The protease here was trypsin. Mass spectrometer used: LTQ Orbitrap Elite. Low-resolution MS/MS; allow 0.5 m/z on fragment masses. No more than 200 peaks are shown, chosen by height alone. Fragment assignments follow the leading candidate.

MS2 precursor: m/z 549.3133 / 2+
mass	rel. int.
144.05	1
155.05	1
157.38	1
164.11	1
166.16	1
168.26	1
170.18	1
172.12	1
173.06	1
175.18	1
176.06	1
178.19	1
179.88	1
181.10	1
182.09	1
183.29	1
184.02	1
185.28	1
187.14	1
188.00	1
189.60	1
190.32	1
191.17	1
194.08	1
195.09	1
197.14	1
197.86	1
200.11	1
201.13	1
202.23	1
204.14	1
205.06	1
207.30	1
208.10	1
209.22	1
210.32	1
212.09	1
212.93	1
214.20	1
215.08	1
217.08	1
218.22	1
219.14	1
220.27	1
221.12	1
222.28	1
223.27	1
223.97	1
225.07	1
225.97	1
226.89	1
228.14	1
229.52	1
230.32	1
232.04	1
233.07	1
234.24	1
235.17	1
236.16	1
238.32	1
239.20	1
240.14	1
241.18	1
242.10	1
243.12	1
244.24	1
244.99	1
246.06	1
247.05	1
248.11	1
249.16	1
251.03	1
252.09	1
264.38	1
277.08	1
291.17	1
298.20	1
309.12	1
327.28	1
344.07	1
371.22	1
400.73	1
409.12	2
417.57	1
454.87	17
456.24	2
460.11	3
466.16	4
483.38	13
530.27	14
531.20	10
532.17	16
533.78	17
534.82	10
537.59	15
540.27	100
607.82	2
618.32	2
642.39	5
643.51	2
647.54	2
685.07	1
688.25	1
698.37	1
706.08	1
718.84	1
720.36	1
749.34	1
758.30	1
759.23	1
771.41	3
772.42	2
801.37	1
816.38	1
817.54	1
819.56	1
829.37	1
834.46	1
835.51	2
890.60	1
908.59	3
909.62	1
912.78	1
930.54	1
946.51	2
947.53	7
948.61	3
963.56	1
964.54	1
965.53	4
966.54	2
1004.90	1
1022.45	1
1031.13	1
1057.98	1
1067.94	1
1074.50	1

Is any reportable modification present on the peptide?
Yes: a SILAC label on K1 and a SILAC label on K9.

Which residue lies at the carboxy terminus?
Lysine, i.e. K.

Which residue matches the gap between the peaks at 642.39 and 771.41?
The distance between the peaks is 129.02, which fits the residue mass of glutamate (E), 129.04.

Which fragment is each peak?
642.39 -> y5+; 771.41 -> y6+; 908.59 -> y7+; 454.87 -> y7++; 965.53 -> y8+; 483.38 -> y8++; 456.24 -> b4+; 540.27 -> precursor-H2O++; 643.51 -> y5+ iso1; 772.42 -> y6+ iso1; 909.62 -> y7+ iso1; 966.54 -> y8+ iso1

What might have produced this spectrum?
#1 K[+4.0251]GHEYTNIK[+4.0251] (prob. 99%)

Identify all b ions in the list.
b4.